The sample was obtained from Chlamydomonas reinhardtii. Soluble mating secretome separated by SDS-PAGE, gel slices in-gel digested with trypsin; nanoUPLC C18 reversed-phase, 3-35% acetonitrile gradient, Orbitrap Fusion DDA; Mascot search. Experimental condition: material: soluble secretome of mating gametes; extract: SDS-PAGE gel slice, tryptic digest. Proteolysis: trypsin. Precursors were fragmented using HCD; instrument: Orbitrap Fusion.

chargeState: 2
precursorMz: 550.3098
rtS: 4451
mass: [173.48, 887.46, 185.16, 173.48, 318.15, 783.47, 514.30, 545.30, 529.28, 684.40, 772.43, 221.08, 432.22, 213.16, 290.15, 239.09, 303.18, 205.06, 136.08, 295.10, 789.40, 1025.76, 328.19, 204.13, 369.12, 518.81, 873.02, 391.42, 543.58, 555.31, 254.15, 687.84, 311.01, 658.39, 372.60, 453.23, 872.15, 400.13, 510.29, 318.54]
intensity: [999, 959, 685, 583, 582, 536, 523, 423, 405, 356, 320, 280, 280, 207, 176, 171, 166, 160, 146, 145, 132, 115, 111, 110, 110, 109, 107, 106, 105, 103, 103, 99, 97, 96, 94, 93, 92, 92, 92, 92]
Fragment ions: 185.16 = a2+, 213.16 = b2+, 303.18 = y3+, 328.19 = b3+, 432.22 = y4+, 545.30 = y5+, 555.31 = b5+, 658.39 = y6+, 772.43 = y7+, 887.46 = y8+
First choice: LVDNLLEAGR
Confidence: 0.99
Modifications: none
Molecular formula: C47H82N14O16
Precursor error: +1.6 ppm
Share of listed intensity explained: 33%
Backbone bonds with an ion: 6 of 9
Precursor neutral mass: 1098.605 Da
Further peaks fit a co-eluting peptide: M[+15.9949]GIVGLPNVGK/2 at m/z 550.81, with 204.13 = y2+, 205.06 = b2+, 318.15 = b3+, 514.30 = y5+, 684.40 = y7+, 783.47 = y8+